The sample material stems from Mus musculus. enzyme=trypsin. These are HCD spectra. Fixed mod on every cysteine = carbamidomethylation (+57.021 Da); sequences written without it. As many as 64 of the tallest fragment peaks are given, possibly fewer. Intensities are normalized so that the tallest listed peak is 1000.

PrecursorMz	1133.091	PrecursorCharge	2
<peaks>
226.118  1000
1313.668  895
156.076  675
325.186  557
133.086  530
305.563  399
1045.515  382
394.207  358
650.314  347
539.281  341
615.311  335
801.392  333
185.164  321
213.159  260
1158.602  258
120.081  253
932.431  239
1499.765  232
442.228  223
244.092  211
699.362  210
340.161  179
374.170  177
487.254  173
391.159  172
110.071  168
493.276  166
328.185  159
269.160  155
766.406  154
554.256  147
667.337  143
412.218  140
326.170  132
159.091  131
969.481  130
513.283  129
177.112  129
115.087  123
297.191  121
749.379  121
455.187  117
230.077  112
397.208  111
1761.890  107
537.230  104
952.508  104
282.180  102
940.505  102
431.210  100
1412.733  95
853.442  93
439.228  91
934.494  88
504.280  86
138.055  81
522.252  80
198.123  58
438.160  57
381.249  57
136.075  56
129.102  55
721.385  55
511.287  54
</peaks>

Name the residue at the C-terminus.
Histidine, written H.

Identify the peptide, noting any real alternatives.
LVDNPQVSVPFELQWMLIH
Confidence: confident
Could also be: nothing close

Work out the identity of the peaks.
156.076: y(1), 269.160: y(2), 513.283: y(4), 699.362: y(5), 940.505: y(7), 1313.668: y(10), 1412.733: y(11), 1499.765: y(12), 213.159: b(2), 328.185: b(3), 442.228: b(4), 539.281: b(5), 667.337: b(6), 766.406: b(7), 853.442: b(8), 952.508: b(9), 522.252: b(5)-NH3, 650.314: b(6)-NH3, 749.379: b(7)-NH3, 934.494: b(9)-H2O, 185.164: a(2), 511.287: a(5), 198.123: internal PQ-CO, 226.118: internal PQ, 230.077: internal DN, 325.186: internal PQV, 340.161: internal NPQ, 374.170: internal PFE, 412.218: internal PQVS, 431.210: internal WML, 439.228: internal NPQV, 455.187: internal DNPQ, 487.254: internal PFEL, 615.311: internal PFELQ, 801.392: internal PFELQW, 110.071: immonium H, 120.081: immonium F, 159.091: immonium W